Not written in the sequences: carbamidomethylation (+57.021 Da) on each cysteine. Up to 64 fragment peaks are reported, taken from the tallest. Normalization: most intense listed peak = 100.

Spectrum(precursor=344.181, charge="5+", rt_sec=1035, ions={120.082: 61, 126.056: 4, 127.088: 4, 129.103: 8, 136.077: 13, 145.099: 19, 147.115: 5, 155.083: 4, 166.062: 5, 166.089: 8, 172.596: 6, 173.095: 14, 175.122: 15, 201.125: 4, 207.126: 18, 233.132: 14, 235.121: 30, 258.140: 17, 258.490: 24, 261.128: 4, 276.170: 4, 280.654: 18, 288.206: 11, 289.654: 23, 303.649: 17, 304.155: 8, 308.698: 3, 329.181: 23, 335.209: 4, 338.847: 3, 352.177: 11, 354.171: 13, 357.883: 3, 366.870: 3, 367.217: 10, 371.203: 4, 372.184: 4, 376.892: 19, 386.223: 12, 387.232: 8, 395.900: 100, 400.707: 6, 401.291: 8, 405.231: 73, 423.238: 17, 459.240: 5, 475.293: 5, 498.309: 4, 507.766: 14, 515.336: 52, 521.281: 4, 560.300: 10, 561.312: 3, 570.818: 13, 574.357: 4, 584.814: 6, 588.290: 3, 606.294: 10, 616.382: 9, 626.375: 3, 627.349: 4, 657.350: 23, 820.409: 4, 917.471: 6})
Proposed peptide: HPHPHPPPYPHFTR (99%)
Modifications: none | Molecular formula: C82H109N25O17 | Calculated mass: 1715.8433 Da | Protein: Scaffold attachment factor B2 (SAFB2, Q14151) | Order taken from the database: H1-P2, P4-H5
Assigned peaks: 120.082 is imm F, 136.077 is imm Y, 175.122 is y1+, 207.126 is a2+, 235.121 is b2+, 276.170 is y2+, 280.654 is y4++, 303.649 is b5++, 329.181 is y5++, 338.847 is y8+++, 352.177 is b6++, 354.171 is b9+++, 371.203 is y9+++, 372.184 is b3+, 400.707 is b7++, 405.231 is y3-H2O+, 423.238 is y3+, 459.240 is y7++, 507.766 is y8++, 560.300 is y4+, 588.290 is b5-H2O+, 606.294 is b5+, 657.350 is y5+, 820.409 is y6+, 917.471 is y7+

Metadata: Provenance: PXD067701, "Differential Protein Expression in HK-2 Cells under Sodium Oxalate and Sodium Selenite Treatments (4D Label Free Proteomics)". The sample analysed here came from Homo sapiens. Sample details: strain: HK-2; material: cells. The protease used was trypsin. The measurements used Q Exactive as the mass spectrometer and HCD for fragmentation.